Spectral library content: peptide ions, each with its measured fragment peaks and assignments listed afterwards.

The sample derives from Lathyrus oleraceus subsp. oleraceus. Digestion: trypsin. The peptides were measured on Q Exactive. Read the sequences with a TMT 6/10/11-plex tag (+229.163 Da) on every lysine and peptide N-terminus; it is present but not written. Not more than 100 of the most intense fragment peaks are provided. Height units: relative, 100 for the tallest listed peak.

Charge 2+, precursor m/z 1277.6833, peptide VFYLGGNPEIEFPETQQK
(1574.8293,5) "y11"
(1448.7697,3) "b11"
(1348.7366,2) "y9"
(1319.7239,1) "b10"
(1235.6466,4) "y8"
(1217.6355,2) "y8-H2O"
(1206.6378,9) "b9"
(1178.6406,2) "a9"
(1106.6052,10) "y7"
(1077.5990,1) "b8"
(980.5403,26) "b7"
(959.5356,35) "y6"
(952.5460,10) "a7"
(942.5134,4) "y6-NH3"
(941.5234,2) "y6-H2O"
(935.5185,7)
(915.5145,1)
(866.4977,14) "b6"
(862.4824,1) "y5"
(838.4995,2) "a6"
(809.4761,14) "b5"
(802.4115,2)
(752.4539,22) "b4"
(733.4404,16) "y4"
(724.4592,6) "a4"
(639.3698,56) "b3"
(638.3743,1)
(635.2830,1)
(632.3924,11) "y3"
(619.2711,3)
(616.2982,2) "int PEIEF"
(615.3660,5) "y3-NH3"
(614.3827,1) "y3-H2O"
(611.3751,25) "a3"
(607.2872,1)
(603.2784,1)
(584.2685,3) "int PETQQ"
(551.2452,2)
(504.3340,17) "y2"
(489.2492,1)
(487.3052,4) "y2-NH3"
(486.3256,2) "y2-H2O"
(476.3069,71) "b2"
(473.2358,2)
(469.2298,6) "int PEIE"
(456.2084,2) "int PETQ"
(451.2195,1)
(448.3120,13) "a2"
(438.1615,2)
(432.3165,2)
(376.2752,24) "y1"
(374.1701,1) "int EFP"
(363.1333,1)
(351.3112,5)
(345.1770,2)
(342.1764,2) "int LGGN"
(341.1450,2) "int NPE"
(340.1861,5) "int PEI"
(329.2383,63) "b1"
(328.2542,3)
(328.1499,4) "int PET"
(323.1353,1) "int NPE-H2O"
(313.2433,2)
(312.1913,1)
(311.1392,3) "int FY"
(307.0920,2)
(301.2434,38) "a1"
(284.1242,1)
(283.1439,3) "int FY-CO"
(279.0970,1)
(277.1182,1) "int EF"
(259.2675,60)
(257.2619,63)
(255.2562,65)
(253.2484,58)
(249.1590,1)
(243.1344,3) "int EI"
(230.1700,100) "whole tag"
(230.1135,2) "int TQ"
(229.1864,1)
(229.1665,2)
(229.0930,2) "int GGN"
(227.1025,20) "int PE"
(217.1335,1)
(215.1390,1) "int EI-CO"
(212.1028,2) "int NP"
(199.1075,7) "int PE-CO"
(195.0763,1)
(188.1596,7)
(186.1530,4)
(175.1563,2)
(173.1495,3)
(136.0756,3) "imm. Y"
(120.0804,3) "imm. F"
Reliability: confident, 99%

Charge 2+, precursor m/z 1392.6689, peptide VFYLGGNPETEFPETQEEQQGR
(2646.9373,6)
(1804.8088,5) "y15"
(1537.6222,3)
(1347.9618,3)
(1201.5411,19) "y10"
(1186.6359,2)
(1183.5205,3)
(1176.8571,3)
(1094.9766,3)
(1013.7407,2)
(980.5408,19) "b7"
(975.4544,13) "y8"
(952.5455,6) "a7"
(935.5195,4)
(874.4027,3) "y7"
(866.4933,13) "b6"
(864.5875,3)
(809.4752,14) "b5"
(752.4546,20) "b4"
(746.3481,3) "y6"
(742.8132,2)
(724.4600,8) "a4"
(709.8638,3)
(701.2517,2)
(639.3699,57) "b3"
(638.3795,3)
(617.2994,14) "y5"
(611.3759,35) "a3"
(585.2509,4) "int PETQE"
(502.7918,2)
(488.2574,10) "y4"
(476.3070,85) "b2"
(471.2304,2) "y4-NH3"
(470.2468,2) "y4-H2O"
(458.1936,2)
(456.2073,3) "int PETQ"
(451.4008,2)
(448.3119,16) "a2"
(432.3168,2)
(387.1491,2) "int QEE"
(369.1407,5) "int QEE-H2O"
(360.1980,4) "y3"
(359.1561,2) "int ETQ"
(351.3113,4)
(351.0273,1)
(350.1258,2)
(344.0095,2)
(343.1739,1) "y3-NH3"
(342.1301,2)
(341.1453,3) "int NPE"
(329.2383,67) "b1"
(329.2187,3)
(328.2539,4)
(328.1497,10) "int PET"
(326.1455,3) "int GGNP"
(325.1611,2)
(324.1184,2)
(323.8788,1)
(323.1369,2) "int NPE-H2O"
(310.1393,9) "int PET-H2O"
(307.0931,2)
(301.2434,46) "a1"
(301.1525,2)
(297.6412,1)
(297.1178,2)
(285.6566,1)
(283.1438,3)
(259.2670,34)
(259.0930,2) "int EE"
(258.1088,4) "int QE"
(257.2613,32)
(257.1238,2) "int QQ"
(255.2559,31)
(253.2486,26)
(241.0821,2) "int EE-H2O"
(240.0979,4) "int QE-H2O"
(239.1140,1)
(232.1403,4) "y2"
(231.0974,3) "int ET"
(230.1701,100) "whole tag"
(230.1138,3) "int TQ"
(229.1670,2)
(229.0930,1) "int GGN"
(227.1025,12) "int PE"
(217.1337,2)
(215.1139,2) "y2-NH3"
(213.0873,5) "int ET-H2O"
(212.1029,3) "int NP"
(199.1075,3) "int PE-CO"
(195.0763,2)
(188.1597,7)
(186.2070,1)
(186.1529,4)
(175.1559,2)
(175.1185,10) "y1"
(173.1494,3)
(158.0922,4) "y1-NH3"
(136.0757,2) "imm. Y"
(120.0808,4) "imm. F"
(115.0866,2)
Reliability: confident, 99%

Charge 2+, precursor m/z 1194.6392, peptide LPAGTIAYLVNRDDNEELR
(2426.3064,2)
(2388.2766,48) "precursor"
(2370.2559,26)
(2327.2339,7)
(2224.0742,2)
(2206.5295,3)
(2073.0891,2)
(2046.0255,10) "y18"
(2028.0134,5) "y18-H2O"
(2003.0344,3)
(1985.9979,11)
(1949.9590,2)
(1888.9081,4)
(1728.9474,9) "b14"
(1694.6478,3)
(1654.6565,2)
(1613.9299,8) "b13"
(1386.7019,3)
(1177.6265,2)
(1176.8364,2)
(1129.6865,2) "b9"
(1051.0321,2)
(1016.5986,3) "b8"
(1002.7495,1)
(890.3862,5) "y7"
(853.5358,9) "b7"
(804.2624,1)
(787.4344,2)
(782.4987,4) "b6"
(775.3584,12) "y6"
(758.3326,2) "y6-NH3"
(754.5038,2) "a6"
(742.7515,1)
(677.4490,1)
(674.3503,1)
(669.4155,7) "b5"
(661.9677,2)
(660.3304,21) "y5"
(656.3396,1)
(651.4016,2) "b5-H2O"
(643.3030,5) "y5-NH3"
(641.4197,3) "a5"
(618.3067,1)
(568.3663,3) "b4"
(542.2958,1)
(528.2793,1) "y4-H2O"
(511.3443,4) "b3"
(511.2878,2) "int PAGTIA"
(493.2766,2)
(440.3078,2) "b2"
(440.2518,1) "int PAGTI"
(422.2393,1)
(417.2458,6) "y3"
(412.2556,1)
(400.2201,1) "y3-NH3"
(399.2345,1) "y3-H2O"
(398.2038,1)
(396.3177,1)
(373.1344,1) "int NEE"
(356.1096,1)
(351.3117,3)
(348.1911,2) "int IAY"
(343.2540,40) "b1"
(343.1978,1) "int AGTI"
(327.1662,4) "int PAGT"
(315.2592,39) "a1"
(311.2189,1)
(309.1551,4)
(299.1717,1)
(288.2028,20) "y2"
(283.1400,2)
(271.1761,3) "y2-NH3"
(259.2668,12)
(257.2622,18)
(253.2488,23)
(244.0926,1) "int NE"
(230.1702,100) "whole tag"
(229.1862,2)
(229.1667,3)
(226.1187,4) "int PAG"
(188.1598,5)
(186.1533,4)
(175.1565,2)
(175.1189,18) "y1"
(173.1497,3)
(169.0973,2) "int PA"
(158.0924,3) "y1-NH3"
(141.1024,2) "int PA-CO"
(136.0756,2) "imm. Y"
(116.0709,2)
(115.0867,2)
(112.0871,1) "imm. R-NH3"
Reliability: confident, 99%

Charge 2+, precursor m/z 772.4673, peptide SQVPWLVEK
(1557.5132,2)
(1543.9272,18) "precursor"
(1391.3932,2)
(1389.8025,8)
(1388.8137,4)
(1386.8016,4)
(1196.1108,2)
(1165.5424,1)
(1099.6735,3) "y7"
(1039.6147,3) "b7"
(1022.8680,1)
(1000.6030,51) "y6"
(982.5900,2) "y6-H2O"
(940.5475,8) "b6"
(912.5496,2) "a6"
(903.5502,9) "y5"
(845.4847,4)
(844.4825,2)
(827.4623,12) "b5"
(799.4673,7) "a5"
(717.4704,18) "y4"
(701.3931,1)
(665.3693,1)
(641.3809,4) "b4"
(633.4341,2)
(625.3327,3) "int PWLVE"
(604.3866,25) "y3"
(597.3896,1)
(563.3533,1)
(544.3292,42) "b3"
(543.3276,1)
(516.3347,38) "a3"
(515.3336,1)
(505.3187,26) "y2"
(499.3050,1)
(496.2917,4) "int VPWL"
(487.3079,3) "y2-H2O"
(468.2978,3)
(445.2608,100) "b2"
(444.2791,2)
(444.2541,1)
(443.3052,1)
(427.2506,13) "b2-H2O"
(417.2657,26) "a2"
(416.2614,1)
(415.2501,3)
(414.2912,1)
(399.2559,2)
(397.2469,1)
(397.2231,18) "int PWL"
(383.2072,1) "int VPW"
(376.2756,30) "y1"
(375.2745,1)
(359.2472,1) "y1-NH3"
(351.3115,2)
(334.2286,5)
(332.1923,1)
(317.2021,28) "b1"
(316.2178,1)
(313.2434,1)
(301.2071,1)
(299.1913,3)
(289.2072,8) "a1"
(284.1393,24) "int PW"
(272.1758,2)
(272.1345,1)
(259.2667,24)
(257.2617,44)
(256.1444,10) "int PW-CO"
(255.2515,71)
(253.2480,96)
(248.1809,1)
(230.1702,55) "whole tag"
(229.1667,1)
(216.0980,1)
(188.1599,2)
(186.1530,4)
(175.1564,1)
(175.1192,1)
(173.1496,5)
(159.0917,3) "imm. W"
(125.0710,2)
Reliability: confident, 99%

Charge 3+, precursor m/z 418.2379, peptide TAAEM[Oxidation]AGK
(1188.6982,7)
(1170.6865,2)
(864.6216,1)
(801.4939,2)
(749.3687,2) "b5"
(728.4139,13)
(710.4041,4)
(698.4009,1)
(685.3710,11) "b5-CH4SO"
(651.3702,1) "y4"
(639.3668,2)
(622.3033,2)
(619.3632,1)
(602.3349,90) "b4"
(601.3315,2)
(587.3734,4) "y4-CH4SO"
(584.3244,5) "b4-H2O"
(574.3400,28) "a4"
(570.3439,1)
(528.3374,3)
(517.7955,1)
(516.3348,2)
(514.3195,31)
(507.2775,5)
(504.3348,55) "y3"
(503.3318,2)
(490.3186,2)
(486.3238,2) "y3-H2O"
(473.2925,100) "b3"
(472.2859,3)
(455.2820,2) "b3-H2O"
(445.2975,22) "a3"
(443.2821,2)
(433.2974,81) "y2"
(432.2946,2)
(402.2552,88) "b2"
(401.2722,2)
(400.2415,1)
(393.2373,3)
(386.2608,1)
(384.2441,6) "b2-H2O"
(376.2759,23) "y1"
(374.2602,15) "a2"
(373.2244,1)
(365.2390,2)
(358.2289,3)
(351.3118,3)
(331.2179,30) "b1"
(330.2338,2)
(330.1125,2)
(313.2433,2)
(313.2074,1)
(303.2229,7) "a1"
(294.1898,3)
(287.1920,4)
(284.6683,1)
(279.1785,1)
(277.0856,6) "int EM[Oxidation]"
(275.1024,1)
(261.2689,25)
(259.2748,22)
(259.2623,29)
(259.0750,5) "int EM[Oxidation]-H2O"
(257.2682,20)
(255.2615,17)
(255.2489,14)
(253.2422,15)
(248.1812,2)
(247.1076,1)
(238.1185,4)
(237.1501,1)
(230.1703,44) "whole tag"
(229.1670,1)
(213.0871,21)
(201.0872,1) "int AE"
(196.0604,1)
(195.0766,9)
(191.0852,4)
(188.1598,2)
(186.1534,2)
(185.0922,1)
(184.0721,1)
(178.0501,1)
(175.1565,1)
(173.1497,5)
(167.0816,6)
(166.0536,2)
(157.1257,2)
(155.0816,2)
(136.0759,2)
(110.0717,1)
Reliability: confident, 99%

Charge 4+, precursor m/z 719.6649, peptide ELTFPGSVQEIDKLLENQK
(1903.0507,5) "b13"
(1816.0559,18) "y11"
(1799.0328,19) "y11-NH3"
(1687.9913,25) "y10"
(1669.9895,8) "y10-H2O"
(1643.9094,4)
(1558.9545,25) "y9"
(1541.9321,5) "y9-NH3"
(1530.8779,3)
(1445.8705,24) "y8"
(1403.8346,3)
(1330.8502,38) "y7"
(1317.6908,4) "b10"
(1313.8191,5) "y7-NH3"
(1175.7252,5)
(1173.7222,4)
(1070.6335,4)
(1060.5864,9) "b8"
(1042.5708,7) "b8-H2O"
(1032.5890,4) "a8"
(1014.5790,4)
(973.5876,10) "y6"
(961.5180,33) "b7"
(956.5621,7) "y6-NH3"
(943.5073,43) "b7-H2O"
(941.5891,4)
(939.5360,5)
(938.5482,4)
(933.5233,12) "a7"
(874.4866,26) "b6"
(860.5030,19) "y5"
(843.4771,9) "y5-NH3"
(828.5048,8)
(826.4521,8)
(825.4666,9)
(817.4633,5) "b5"
(800.5092,4)
(747.4190,32) "y4"
(730.3933,7) "y4-NH3"
(729.4089,5) "y4-H2O"
(715.4189,10) "int EIDK"
(702.4016,36) "b4-H2O"
(699.4597,7) "int IDKL"
(692.4176,31)
(676.3854,10)
(674.4067,3)
(671.4653,4)
(648.3920,4)
(618.3767,32) "y3"
(614.3693,3)
(601.3499,6) "y3-NH3"
(598.2821,3) "int PGSVQE"
(586.3759,18) "int IDK"
(584.4329,3) "int KLL"
(573.3442,95) "b3"
(558.3813,4)
(555.3337,35) "b3-H2O"
(545.3495,10) "a3"
(529.3550,4)
(529.3180,15)
(504.3341,16) "y2"
(501.2874,7)
(487.3069,7)
(472.2965,42) "b2"
(471.3483,4) "int KL"
(469.2404,6) "int PGSVQ"
(459.2192,4)
(444.3017,9) "a2"
(443.3545,4) "int KL-CO"
(386.2598,3)
(376.2754,36) "y1"
(359.2125,36) "b1"
(358.2085,4)
(351.3115,3)
(341.1818,3) "int PGSV"
(331.2177,9) "a1"
(330.2700,7)
(323.1712,6)
(313.2435,10)
(313.1869,6)
(295.1765,8)
(259.2681,52)
(258.1084,10) "int QE"
(257.2629,64)
(253.2496,71)
(242.1135,18) "int PGS"
(241.0819,5)
(240.0978,6) "int QE-H2O"
(230.1701,100) "whole tag"
(228.1343,5) "int VQ"
(224.1030,40) "int PGS-H2O"
(215.1389,3) "int LT"
(214.1186,7)
(188.1597,4)
(186.1530,4)
(173.1496,4)
(159.1129,6)
(155.0815,17) "int PG"
(141.1022,4)
(120.0810,25) "imm. F"
Reliability: confident, 99%